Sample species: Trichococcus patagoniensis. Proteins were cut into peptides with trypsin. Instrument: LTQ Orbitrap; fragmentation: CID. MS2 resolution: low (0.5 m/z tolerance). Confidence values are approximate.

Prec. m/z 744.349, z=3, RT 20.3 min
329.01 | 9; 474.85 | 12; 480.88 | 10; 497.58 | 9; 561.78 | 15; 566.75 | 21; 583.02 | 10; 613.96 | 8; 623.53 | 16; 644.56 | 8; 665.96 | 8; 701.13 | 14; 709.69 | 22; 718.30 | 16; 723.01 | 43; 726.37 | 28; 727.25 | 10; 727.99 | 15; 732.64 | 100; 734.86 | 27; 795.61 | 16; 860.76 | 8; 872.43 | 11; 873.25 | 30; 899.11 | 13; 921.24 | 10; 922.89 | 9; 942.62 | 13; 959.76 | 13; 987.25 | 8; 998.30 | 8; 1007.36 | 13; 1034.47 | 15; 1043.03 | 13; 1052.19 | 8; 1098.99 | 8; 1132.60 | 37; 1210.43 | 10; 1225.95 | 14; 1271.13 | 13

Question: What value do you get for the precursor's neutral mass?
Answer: First m/z − 1.00728, then × 3: 2230.025 Da.

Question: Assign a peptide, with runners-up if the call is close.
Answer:
1. EEEVQKENLTAM[Oxidation]M[Oxidation]DGYIAK (prob. 99%)

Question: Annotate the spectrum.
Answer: {"480.88": "y8++", "566.75": "y10++", "623.53": "y11++", "709.69": "b12++", "726.37": "b6-NH3+", "727.25": "b6-NH3+ M+1", "872.43": "b7+", "873.25": "y15++", "922.89": "y16++", "987.25": "y17++", "1007.36": "b17++", "1132.60": "y10+"}

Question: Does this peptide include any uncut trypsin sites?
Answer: Number missed: 1, directly after K6.

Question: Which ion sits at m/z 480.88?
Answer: Peak at m/z 480.88, assigned y8++: the last 8 residues (MMDGYIAK), charge 2+.